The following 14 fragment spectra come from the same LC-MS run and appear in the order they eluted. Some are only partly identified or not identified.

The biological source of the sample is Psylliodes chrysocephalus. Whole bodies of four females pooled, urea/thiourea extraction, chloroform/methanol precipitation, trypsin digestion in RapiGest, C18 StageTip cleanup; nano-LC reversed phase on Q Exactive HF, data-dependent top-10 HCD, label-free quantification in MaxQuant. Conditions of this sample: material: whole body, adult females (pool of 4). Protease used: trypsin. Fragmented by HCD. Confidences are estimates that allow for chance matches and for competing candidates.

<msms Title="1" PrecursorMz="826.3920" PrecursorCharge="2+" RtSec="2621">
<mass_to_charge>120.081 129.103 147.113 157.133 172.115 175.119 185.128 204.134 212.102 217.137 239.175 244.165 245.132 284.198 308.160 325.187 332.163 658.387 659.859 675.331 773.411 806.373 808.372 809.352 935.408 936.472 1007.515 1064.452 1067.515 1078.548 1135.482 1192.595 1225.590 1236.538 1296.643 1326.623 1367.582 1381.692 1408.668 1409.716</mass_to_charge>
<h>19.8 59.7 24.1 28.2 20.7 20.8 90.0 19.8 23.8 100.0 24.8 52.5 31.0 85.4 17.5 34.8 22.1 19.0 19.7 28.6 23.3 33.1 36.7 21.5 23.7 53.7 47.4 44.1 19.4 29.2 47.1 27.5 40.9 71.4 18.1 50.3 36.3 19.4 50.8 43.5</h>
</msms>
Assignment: LAVMTAEEMANDEVK as its M+1 isotope (prob. 99%)
Modifications: none
Explained intensity: 40%
Cleavages seen: 9 of 14
Taxon: Psylliodes chrysocephalus
Ion assignments: y1-H2O+ at 129.103, y1+ at 147.113, a2+ at 157.133, b2+ at 185.128, b3+ at 284.198, internal VMT at 332.163, y6+ at 675.331, y7+ at 806.373, y8+ at 935.408, y9+ at 1064.452, y10+ at 1135.482, y11+ at 1236.538, y12+ at 1367.582

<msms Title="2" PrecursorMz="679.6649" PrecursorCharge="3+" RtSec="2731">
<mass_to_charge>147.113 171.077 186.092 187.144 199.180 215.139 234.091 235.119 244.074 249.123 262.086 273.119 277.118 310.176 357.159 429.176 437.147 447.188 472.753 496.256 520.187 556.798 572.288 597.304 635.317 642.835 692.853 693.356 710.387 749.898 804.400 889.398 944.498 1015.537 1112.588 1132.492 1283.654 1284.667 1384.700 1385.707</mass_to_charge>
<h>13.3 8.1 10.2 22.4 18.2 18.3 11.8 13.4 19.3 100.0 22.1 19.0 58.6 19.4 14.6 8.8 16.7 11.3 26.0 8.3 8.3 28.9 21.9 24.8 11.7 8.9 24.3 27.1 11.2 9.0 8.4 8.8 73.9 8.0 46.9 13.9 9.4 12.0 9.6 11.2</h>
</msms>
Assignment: FEC[+57.0215]TITGNPAPHITWYK as its M+2 isotope (prob. 99%)
Modifications: carbamidomethylation on C3
Explained intensity: 81%
Cleavages seen: 12 of 16
Taxon: Psylliodes chrysocephalus
Ion assignments: y1+ at 147.113, internal TI-CO at 187.144, internal TI at 215.139, internal C[+57.0215]T-CO at 234.091, internal PH at 235.119, internal C[+57.0215]T-H2O at 244.074, a2+ at 249.123, internal C[+57.0215]T at 262.086, internal TGN at 273.119, b2+ at 277.118, y2+ at 310.176, b3+ at 437.147, y7++ at 472.753, y3+ at 496.256, b4-H2O+ at 520.187, y9++ at 556.798, y4+ at 597.304, y12++ at 692.853, y5-NH3+ at 693.356, y5+ at 710.387, y7+ at 944.498, y8+ at 1015.537, y9+ at 1112.588, y11+ at 1283.654, y11+ M+1 at 1284.667, y12+ at 1384.700, y12+ M+1 at 1385.707

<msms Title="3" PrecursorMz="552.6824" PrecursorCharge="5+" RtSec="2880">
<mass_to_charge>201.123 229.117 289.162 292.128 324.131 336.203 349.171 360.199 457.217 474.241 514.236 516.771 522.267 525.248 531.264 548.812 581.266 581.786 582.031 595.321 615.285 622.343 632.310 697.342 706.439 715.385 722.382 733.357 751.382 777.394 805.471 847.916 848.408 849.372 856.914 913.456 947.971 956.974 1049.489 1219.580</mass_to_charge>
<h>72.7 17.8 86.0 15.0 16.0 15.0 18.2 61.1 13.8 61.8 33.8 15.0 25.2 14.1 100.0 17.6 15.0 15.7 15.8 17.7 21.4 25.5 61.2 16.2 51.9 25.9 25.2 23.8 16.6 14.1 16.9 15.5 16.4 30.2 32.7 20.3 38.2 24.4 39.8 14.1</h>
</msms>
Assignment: TVVVHADPDDLGLGGHELSLTTGNAGGR as its M+1 isotope (prob. 99%)
Modifications: none
Explained intensity: 69%
Cleavages seen: 13 of 27
Taxon: Psylliodes chrysocephalus
Ion assignments: b2+ at 201.123, internal DL at 229.117, y3+ at 289.162, internal HAD at 324.131, internal VVH at 336.203, y4+ at 360.199, y5-NH3+ at 457.217, y5+ at 474.241, y6-NH3+ at 514.236, b10++ at 525.248, y6+ at 531.264, b11++ at 581.786, y7-NH3+ at 615.285, y7+ at 632.310, b7+ at 722.382, y8+ at 733.357, b17-H2O++ at 847.916, b17++ at 856.914, b18++ at 913.456, b19-H2O++ at 947.971, b19++ at 956.974, b10+ at 1049.489

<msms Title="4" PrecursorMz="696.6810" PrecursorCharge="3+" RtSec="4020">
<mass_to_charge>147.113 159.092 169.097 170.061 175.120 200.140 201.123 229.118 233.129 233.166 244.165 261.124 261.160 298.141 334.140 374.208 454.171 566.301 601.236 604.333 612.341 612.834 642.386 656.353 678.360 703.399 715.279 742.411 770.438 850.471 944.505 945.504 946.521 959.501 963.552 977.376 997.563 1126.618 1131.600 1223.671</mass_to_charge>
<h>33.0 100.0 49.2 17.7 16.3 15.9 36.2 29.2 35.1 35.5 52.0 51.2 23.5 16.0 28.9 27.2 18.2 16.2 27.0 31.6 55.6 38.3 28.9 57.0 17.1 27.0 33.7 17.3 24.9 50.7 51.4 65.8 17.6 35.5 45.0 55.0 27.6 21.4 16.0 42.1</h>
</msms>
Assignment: HSDNFNFDINLQVDLAPK as its M+1 isotope (prob. 99%)
Modifications: none
Explained intensity: 25%
Cleavages seen: 9 of 17
Taxon: Psylliodes chrysocephalus
Ion assignments: y1+ at 147.113, y2+ at 244.165, b4+ at 454.171, b5+ at 601.236, y11-H2O++ at 604.333, y6+ at 642.386, y12-NH3++ at 678.360, b6+ at 715.279, y7+ at 770.438, b8+ at 977.376, y9+ at 997.563

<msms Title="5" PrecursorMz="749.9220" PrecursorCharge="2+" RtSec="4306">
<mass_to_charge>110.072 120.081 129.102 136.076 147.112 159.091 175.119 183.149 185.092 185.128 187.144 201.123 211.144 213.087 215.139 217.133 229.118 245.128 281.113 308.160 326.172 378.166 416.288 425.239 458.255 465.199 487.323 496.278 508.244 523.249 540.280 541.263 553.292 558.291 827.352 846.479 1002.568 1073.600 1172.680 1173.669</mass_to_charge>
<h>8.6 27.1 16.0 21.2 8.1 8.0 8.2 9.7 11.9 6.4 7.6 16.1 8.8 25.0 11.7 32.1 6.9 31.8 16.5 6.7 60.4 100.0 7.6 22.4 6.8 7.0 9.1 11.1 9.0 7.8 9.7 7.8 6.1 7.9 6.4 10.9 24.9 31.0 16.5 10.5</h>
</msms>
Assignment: DPIVAGVMVEAGIVK as its M+1 isotope (prob. 99%)
Modifications: none
Explained intensity: 40%
Cleavages seen: 9 of 14
Taxon: Psylliodes chrysocephalus
Ion assignments: y1-H2O+ at 129.102, y1+ at 147.112, a2+ at 185.092, b2+ at 213.087, b3-H2O+ at 308.160, b3+ at 326.172, y4+ at 416.288, b4+ at 425.239, y5+ at 487.323, b5+ at 496.278, b6+ at 553.292, y8+ at 846.479, y10+ at 1002.568, y11+ at 1073.600, y12+ at 1172.680

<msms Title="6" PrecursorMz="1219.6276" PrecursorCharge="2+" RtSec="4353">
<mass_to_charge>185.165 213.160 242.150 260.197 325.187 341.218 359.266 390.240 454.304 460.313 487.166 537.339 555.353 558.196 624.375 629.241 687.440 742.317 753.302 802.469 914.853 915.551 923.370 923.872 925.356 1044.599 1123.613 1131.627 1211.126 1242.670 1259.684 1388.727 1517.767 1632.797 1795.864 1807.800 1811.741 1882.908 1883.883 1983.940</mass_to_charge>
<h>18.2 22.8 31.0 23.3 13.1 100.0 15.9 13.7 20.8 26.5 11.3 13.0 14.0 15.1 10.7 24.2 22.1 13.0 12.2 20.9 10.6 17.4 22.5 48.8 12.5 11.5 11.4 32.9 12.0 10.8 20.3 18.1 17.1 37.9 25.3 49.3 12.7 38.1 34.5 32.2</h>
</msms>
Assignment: VLQLTSYDEEQSELDNLTVLK as its M+1 isotope (prob. 99%)
Modifications: none
Explained intensity: 64%
Cleavages seen: 17 of 20
Taxon: Psylliodes chrysocephalus
Ion assignments: a2+ at 185.165, b2+ at 213.160, internal LQ at 242.150, y2+ at 260.197, b3+ at 341.218, y3+ at 359.266, b4+ at 454.304, y4+ at 460.313, b5-H2O+ at 537.339, b5+ at 555.353, b6-H2O+ at 624.375, y6+ at 687.440, y7+ at 802.469, y8+ at 915.551, y9+ at 1044.599, y10+ at 1131.627, y11+ at 1259.684, y12+ at 1388.727, y13+ at 1517.767, y14+ at 1632.797, y15+ at 1795.864, y16+ at 1882.908, y17+ at 1983.940

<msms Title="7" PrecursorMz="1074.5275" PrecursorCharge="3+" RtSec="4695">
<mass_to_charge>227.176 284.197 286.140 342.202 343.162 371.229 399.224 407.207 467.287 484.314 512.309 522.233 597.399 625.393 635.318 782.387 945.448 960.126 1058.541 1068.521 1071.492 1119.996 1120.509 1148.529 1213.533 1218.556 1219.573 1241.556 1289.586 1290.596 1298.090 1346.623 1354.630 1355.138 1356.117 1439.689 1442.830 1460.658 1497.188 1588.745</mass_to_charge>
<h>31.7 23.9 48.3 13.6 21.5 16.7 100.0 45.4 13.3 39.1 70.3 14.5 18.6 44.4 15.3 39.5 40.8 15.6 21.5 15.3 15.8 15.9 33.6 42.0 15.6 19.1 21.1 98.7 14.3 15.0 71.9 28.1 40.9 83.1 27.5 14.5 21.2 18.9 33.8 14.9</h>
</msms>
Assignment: ILDGLLLGEGPHWDDKNQC[+57.0215]LYFLDMTR as its M+2 isotope (prob. 99%)
Modifications: carbamidomethylation on C19
Explained intensity: 86%
Cleavages seen: 19 of 26
Taxon: Psylliodes chrysocephalus
Ion assignments: b2+ at 227.176, internal GLL at 284.197, internal LDG at 286.140, b3+ at 342.202, a4+ at 371.229, b4+ at 399.224, y3+ at 407.207, a5+ at 484.314, b5+ at 512.309, y4+ at 522.233, a6+ at 597.399, b6+ at 625.393, y5+ at 635.318, y6+ at 782.387, y7+ at 945.448, y24+++ at 960.126, y8+ at 1058.541, y16++ at 1071.492, y17++ at 1119.996, y18++ at 1148.529, y9+ at 1218.556, y20++ at 1241.556, y21-NH3++ at 1289.586, y21++ at 1298.090, y10+ at 1346.623, y22++ at 1354.630, y22++ M+1 at 1355.138, y24++ at 1439.689, y11+ at 1460.658, y25++ at 1497.188, y12+ at 1588.745

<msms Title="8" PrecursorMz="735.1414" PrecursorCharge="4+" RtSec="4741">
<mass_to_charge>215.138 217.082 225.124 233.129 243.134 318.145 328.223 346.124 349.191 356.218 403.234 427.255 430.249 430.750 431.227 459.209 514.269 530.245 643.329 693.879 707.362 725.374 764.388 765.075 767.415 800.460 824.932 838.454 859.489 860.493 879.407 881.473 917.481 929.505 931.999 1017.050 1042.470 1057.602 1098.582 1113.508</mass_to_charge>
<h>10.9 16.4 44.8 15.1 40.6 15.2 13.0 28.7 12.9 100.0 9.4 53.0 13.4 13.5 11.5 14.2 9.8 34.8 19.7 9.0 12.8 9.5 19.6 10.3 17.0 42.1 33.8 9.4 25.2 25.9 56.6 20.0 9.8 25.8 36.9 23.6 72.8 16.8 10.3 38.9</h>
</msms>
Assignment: TDEIAIPYGITIDFDTLKEPNTVTLR as its M+2 isotope (prob. 99%)
Modifications: none
Explained intensity: 45%
Cleavages seen: 15 of 25
Taxon: Psylliodes chrysocephalus
Ion assignments: b2+ at 217.082, internal PYG at 318.145, internal ITI at 328.223, b3+ at 346.124, internal EIAI at 427.255, internal IPYG at 431.227, b4+ at 459.209, b5+ at 530.245, b6+ at 643.329, y12++ at 693.879, y20+++ at 765.075, y13++ at 767.415, y7+ at 800.460, y14++ at 824.932, y15++ at 881.473, y8+ at 929.505, y16++ at 931.999, y18++ at 1017.050, y9+ at 1057.602, y19++ at 1098.582

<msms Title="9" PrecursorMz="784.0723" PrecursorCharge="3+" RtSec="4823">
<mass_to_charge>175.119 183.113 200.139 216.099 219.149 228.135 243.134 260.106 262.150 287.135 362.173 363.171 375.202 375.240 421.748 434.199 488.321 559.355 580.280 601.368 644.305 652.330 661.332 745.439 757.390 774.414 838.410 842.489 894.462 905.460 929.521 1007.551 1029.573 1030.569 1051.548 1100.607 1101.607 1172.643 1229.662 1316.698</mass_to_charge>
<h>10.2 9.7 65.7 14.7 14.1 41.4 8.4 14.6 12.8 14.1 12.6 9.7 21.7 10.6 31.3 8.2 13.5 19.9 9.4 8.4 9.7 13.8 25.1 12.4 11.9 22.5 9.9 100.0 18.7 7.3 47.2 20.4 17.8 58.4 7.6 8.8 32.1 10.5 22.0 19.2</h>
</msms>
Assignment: NLFSQAIMQSGAATSPWAIISR as its M+1 isotope (prob. 99%)
Modifications: none
Explained intensity: 77%
Cleavages seen: 17 of 21
Taxon: Psylliodes chrysocephalus
Ion assignments: y1+ at 175.119, a2+ at 200.139, internal SQ at 216.099, b2+ at 228.135, internal MQ at 260.106, y2+ at 262.150, internal SQA at 287.135, b3+ at 375.202, y7++ at 421.748, y4+ at 488.321, y5+ at 559.355, b6-NH3+ at 644.305, b6+ at 661.332, y6+ at 745.439, b7-NH3+ at 757.390, b7+ at 774.414, y7+ at 842.489, b8+ at 905.460, y8+ at 929.521, y9+ at 1030.569, y10+ at 1101.607, y11+ at 1172.643, y12+ at 1229.662, y13+ at 1316.698

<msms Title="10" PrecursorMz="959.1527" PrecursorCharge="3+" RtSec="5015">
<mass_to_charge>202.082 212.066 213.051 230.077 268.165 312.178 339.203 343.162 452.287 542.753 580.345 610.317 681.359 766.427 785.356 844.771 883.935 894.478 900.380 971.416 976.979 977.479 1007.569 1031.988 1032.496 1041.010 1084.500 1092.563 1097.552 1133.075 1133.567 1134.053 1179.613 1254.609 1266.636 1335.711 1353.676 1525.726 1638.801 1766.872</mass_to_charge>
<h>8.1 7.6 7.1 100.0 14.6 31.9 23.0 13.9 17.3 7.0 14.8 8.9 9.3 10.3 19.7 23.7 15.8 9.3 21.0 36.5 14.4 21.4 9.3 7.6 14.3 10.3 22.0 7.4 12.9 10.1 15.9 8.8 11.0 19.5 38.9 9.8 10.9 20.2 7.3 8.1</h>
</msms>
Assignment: DNLPGLAIQWGAIGDVGLLADTQEDHR as its M+1 isotope (prob. 99%)
Modifications: none
Explained intensity: 90%
Cleavages seen: 16 of 26
Taxon: Psylliodes chrysocephalus
Ion assignments: a2+ at 202.082, b2-H2O+ at 212.066, b2-NH3+ at 213.051, b2+ at 230.077, internal LPG at 268.165, y2+ at 312.178, internal PGLA at 339.203, b3+ at 343.162, internal PGLAI at 452.287, y9++ at 542.753, internal PGLAIQ at 580.345, b6+ at 610.317, b7+ at 681.359, y6+ at 785.356, y24+++ at 844.771, y17++ at 883.935, y7+ at 900.380, y8+ at 971.416, y18++ at 976.979, y18++ M+1 at 977.479, y19-H2O++ at 1031.988, y19-NH3++ at 1032.496, y19++ at 1041.010, y9+ at 1084.500, y20++ at 1097.552, y21++ at 1133.075, y21++ M+1 at 1133.567, y11+ at 1254.609, y24++ at 1266.636, y12+ at 1353.676, y14+ at 1525.726, y15+ at 1638.801, y17+ at 1766.872

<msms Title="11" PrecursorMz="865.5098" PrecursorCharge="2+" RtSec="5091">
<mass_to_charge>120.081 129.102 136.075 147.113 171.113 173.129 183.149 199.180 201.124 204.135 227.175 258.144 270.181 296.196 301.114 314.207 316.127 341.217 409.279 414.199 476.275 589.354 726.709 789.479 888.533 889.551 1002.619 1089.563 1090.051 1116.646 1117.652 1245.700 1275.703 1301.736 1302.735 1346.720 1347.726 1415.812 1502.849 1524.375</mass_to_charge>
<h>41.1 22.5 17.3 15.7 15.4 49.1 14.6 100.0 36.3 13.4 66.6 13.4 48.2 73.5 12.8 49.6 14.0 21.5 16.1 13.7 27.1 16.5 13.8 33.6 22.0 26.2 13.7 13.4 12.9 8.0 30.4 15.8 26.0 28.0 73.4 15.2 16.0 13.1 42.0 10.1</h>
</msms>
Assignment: IISIGQ[+0.9840]DIVSLLSLEK as its M+1 isotope (prob. 90%)
Modifications: deamidation on Q6
Explained intensity: 67%
Cleavages seen: 10 of 15
Taxon: Psylliodes chrysocephalus
Ion assignments: y1-H2O+ at 129.102, y1+ at 147.113, internal IG at 171.113, internal IS-CO at 173.129, a2+ at 199.180, internal IS at 201.124, b2+ at 227.175, y2-H2O+ at 258.144, b3-H2O+ at 296.196, b3+ at 314.207, b4-H2O+ at 409.279, y4+ at 476.275, y5+ at 589.354, y7+ at 789.479, y8+ at 888.533, y10+ at 1116.646, y10+ M+1 at 1117.652, y11+ at 1245.700, y12+ at 1302.735, y13+ at 1415.812, y14+ at 1502.849

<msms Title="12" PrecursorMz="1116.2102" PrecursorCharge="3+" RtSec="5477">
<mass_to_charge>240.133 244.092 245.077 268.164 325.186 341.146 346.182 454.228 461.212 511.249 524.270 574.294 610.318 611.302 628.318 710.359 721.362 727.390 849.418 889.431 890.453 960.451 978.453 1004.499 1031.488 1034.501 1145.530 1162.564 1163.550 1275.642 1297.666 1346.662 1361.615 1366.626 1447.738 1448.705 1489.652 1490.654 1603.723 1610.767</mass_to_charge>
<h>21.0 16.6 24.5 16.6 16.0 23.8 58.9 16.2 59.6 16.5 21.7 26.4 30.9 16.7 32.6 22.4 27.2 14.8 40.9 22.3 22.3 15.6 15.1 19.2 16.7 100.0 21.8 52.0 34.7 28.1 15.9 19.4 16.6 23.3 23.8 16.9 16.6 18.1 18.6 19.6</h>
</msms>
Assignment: EQTLGVVYNPFMNELYTAIQGQGAFLN[+0.9840]GNR as its M+1 isotope (prob. 70%)
Ion assignments: internal NE at 244.092, b3-H2O+ at 341.146, y3+ at 346.182, b4-H2O+ at 454.228, y4+ at 461.212, b5-H2O+ at 511.249, y5+ at 574.294, b6-H2O+ at 610.318, b6-NH3+ at 611.302, b6+ at 628.318, b7-NH3+ at 710.359, y6+ at 721.362, b7+ at 727.390, y8+ at 849.418, b8+ at 890.453, y9-NH3+ at 960.451, b9+ at 1004.499, y10+ at 1034.501, y11-NH3+ at 1145.530, y11+ at 1162.564, y12+ at 1275.642, y13+ at 1346.662, y14+ at 1447.738, y15+ at 1610.767

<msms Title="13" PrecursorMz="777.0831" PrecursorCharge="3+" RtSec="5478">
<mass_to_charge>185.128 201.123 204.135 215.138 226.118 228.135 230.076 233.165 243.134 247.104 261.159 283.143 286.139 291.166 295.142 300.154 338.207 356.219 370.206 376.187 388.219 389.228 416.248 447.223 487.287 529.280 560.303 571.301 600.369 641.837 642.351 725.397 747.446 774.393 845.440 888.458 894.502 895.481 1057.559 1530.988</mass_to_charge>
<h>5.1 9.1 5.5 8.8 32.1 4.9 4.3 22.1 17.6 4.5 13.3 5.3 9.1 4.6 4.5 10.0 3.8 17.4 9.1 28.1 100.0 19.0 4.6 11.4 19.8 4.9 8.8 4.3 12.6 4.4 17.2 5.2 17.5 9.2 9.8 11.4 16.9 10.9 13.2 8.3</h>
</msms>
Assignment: IFDLAVDALSPQYFFLVPSGK as its M+2 isotope (prob. 99%)
Modifications: none
Explained intensity: 72%
Cleavages seen: 14 of 20
Taxon: Psylliodes chrysocephalus
Ion assignments: internal LA at 185.128, internal LS at 201.123, y2+ at 204.135, internal PQ at 226.118, a2+ at 233.165, b2+ at 261.159, internal AVD at 286.139, y3+ at 291.166, internal FF at 295.142, internal DLA at 300.154, y4-H2O+ at 370.206, b3+ at 376.187, y4+ at 388.219, internal FDLA at 447.223, y5+ at 487.287, y9++ at 529.280, b5+ at 560.303, y6+ at 600.369, y11++ at 641.837, y7+ at 747.446, b7+ at 774.393, b8+ at 845.440, y8+ at 894.502, y9+ at 1057.559

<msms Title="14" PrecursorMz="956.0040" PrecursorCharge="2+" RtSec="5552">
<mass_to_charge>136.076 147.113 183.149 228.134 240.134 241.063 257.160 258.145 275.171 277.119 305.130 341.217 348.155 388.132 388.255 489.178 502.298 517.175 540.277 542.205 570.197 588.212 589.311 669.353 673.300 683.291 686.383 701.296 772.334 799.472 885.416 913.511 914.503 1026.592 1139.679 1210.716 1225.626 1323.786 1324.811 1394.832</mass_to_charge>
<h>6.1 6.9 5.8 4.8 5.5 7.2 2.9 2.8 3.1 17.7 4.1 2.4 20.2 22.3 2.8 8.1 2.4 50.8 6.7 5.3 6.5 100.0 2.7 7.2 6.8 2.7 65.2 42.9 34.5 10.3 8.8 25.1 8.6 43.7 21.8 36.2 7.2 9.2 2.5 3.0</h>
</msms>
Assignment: C[+39.9949]PFEAIAIINLPSNLQK (prob. 75%)
Ion assignments: y1+ at 147.113, internal IN at 228.134, b2+ at 241.063, y2-H2O+ at 257.160, y2-NH3+ at 258.145, y2+ at 275.171, internal FE at 277.119, internal IIN at 341.217, internal FEA at 348.155, b3+ at 388.132, y3+ at 388.255, a4+ at 489.178, y4+ at 502.298, b4+ at 517.175, internal PSNLQ at 540.277, b5-H2O+ at 570.197, b5+ at 588.212, y6-NH3+ at 669.353, a6+ at 673.300, b6-H2O+ at 683.291, y6+ at 686.383, b6+ at 701.296, b7+ at 772.334, y7+ at 799.472, b8+ at 885.416, y8+ at 913.511, y9+ at 1026.592, y10+ at 1139.679, y11+ at 1210.716, b11+ at 1225.626, y13+ at 1394.832